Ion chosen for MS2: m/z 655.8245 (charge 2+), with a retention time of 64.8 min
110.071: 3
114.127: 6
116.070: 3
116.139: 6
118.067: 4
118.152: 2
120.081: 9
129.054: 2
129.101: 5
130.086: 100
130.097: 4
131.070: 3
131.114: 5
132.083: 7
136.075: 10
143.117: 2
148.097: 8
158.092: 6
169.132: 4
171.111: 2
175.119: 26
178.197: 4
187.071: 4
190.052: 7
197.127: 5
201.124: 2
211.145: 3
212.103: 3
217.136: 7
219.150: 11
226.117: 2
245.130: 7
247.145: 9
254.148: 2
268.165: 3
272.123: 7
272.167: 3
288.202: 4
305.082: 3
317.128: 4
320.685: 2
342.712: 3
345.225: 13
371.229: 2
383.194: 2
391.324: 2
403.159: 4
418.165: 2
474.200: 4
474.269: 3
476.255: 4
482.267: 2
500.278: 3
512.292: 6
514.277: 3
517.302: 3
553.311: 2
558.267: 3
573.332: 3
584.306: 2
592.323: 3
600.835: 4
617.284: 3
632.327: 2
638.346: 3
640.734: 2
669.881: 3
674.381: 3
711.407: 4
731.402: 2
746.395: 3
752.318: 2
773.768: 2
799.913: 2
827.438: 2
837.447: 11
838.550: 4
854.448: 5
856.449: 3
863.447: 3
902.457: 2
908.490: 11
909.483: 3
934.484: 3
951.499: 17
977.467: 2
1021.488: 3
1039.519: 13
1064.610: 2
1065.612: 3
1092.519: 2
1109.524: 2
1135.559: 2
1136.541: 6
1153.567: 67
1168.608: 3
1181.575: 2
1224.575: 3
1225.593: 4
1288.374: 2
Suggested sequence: [+28.0313]-ENMAYTVEGIR
Conf.: 90%
Formula: C56H91N15O19S
Calculated monoisotopic mass: 1309.6336 Da
Precursor error: +0.6 ppm
Explained intensity: 52%
Cleavages seen: 10 of 10
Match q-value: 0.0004
Source protein: Cytochrome b-c1 complex subunit 2, mitochondrial (Uqcrc2, Q9DB77)
Position in protein: 117-127
Species: Mus musculus
Neutral mass: 1309.634 Da
Order not shown by the fragments: none
Assignments:
mz,ion
130.086,a1
136.075,immonium Y
143.117,internal-GI-CO
158.092,y1-NH3
171.111,internal-GI
175.119,y1
187.071,internal-EG
201.124,internal-TV
272.123,b2
288.202,y2
317.128,internal-NMA
345.225,y3
403.159,b3
474.200,b4
474.269,y4
573.332,y5
674.381,y6
837.447,y7
908.490,y8
1039.519,y9
1135.559,y10-H2O
1136.541,b10
1153.567,y10

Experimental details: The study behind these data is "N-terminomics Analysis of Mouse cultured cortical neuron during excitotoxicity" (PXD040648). Material from Mus musculus was analysed. The enzyme used for digestion was trypsin. These are HCD spectra acquired on LTQ Orbitrap.